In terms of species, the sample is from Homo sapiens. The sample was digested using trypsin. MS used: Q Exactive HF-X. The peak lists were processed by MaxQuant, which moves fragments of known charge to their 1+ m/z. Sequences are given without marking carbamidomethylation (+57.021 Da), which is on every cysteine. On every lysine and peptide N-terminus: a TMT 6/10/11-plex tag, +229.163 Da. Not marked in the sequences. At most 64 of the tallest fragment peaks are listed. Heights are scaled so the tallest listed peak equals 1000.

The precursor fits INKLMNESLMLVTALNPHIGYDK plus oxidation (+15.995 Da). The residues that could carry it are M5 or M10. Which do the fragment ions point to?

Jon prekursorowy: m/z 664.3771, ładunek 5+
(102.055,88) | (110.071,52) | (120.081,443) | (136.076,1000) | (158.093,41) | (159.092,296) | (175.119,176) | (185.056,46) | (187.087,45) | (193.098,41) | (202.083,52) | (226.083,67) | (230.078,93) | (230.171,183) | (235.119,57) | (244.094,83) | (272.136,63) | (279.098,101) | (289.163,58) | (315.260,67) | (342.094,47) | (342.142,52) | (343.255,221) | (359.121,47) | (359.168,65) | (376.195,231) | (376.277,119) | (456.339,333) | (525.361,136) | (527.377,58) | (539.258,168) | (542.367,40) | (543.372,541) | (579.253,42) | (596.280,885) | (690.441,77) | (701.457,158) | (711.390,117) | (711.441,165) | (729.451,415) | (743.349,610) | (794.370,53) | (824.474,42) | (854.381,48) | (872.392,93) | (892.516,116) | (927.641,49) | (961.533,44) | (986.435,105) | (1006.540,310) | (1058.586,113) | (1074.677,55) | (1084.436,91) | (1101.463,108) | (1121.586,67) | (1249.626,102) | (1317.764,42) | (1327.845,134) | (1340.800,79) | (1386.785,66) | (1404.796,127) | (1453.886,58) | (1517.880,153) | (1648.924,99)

The modification is on M5: INKLM[Oxidation]NESLMLVTALNPHIGYDK. Supporting ion data: b5 at 1074.677, b8 at 1404.796 and b9 at 1517.880. Fit: M5, not M10.

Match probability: 99%
Identified fragments: 102.055 [imm(E)], 110.071 [imm(H)], 136.076 [imm(Y)], 230.171 [tag ion], 315.260 [a1], 343.255 [b1], 376.277 [y1], 711.390 [y4], 824.474 [y5], 927.641 [b4], 961.533 [y6], 1058.586 [y7], 1074.677 [b5], 1317.764 [b7], 1340.800 [b8-CH4SO], 1386.785 [b8-H2O], 1404.796 [b8], 1453.886 [b9-CH4SO], 1517.880 [b9], 1648.924 [b10]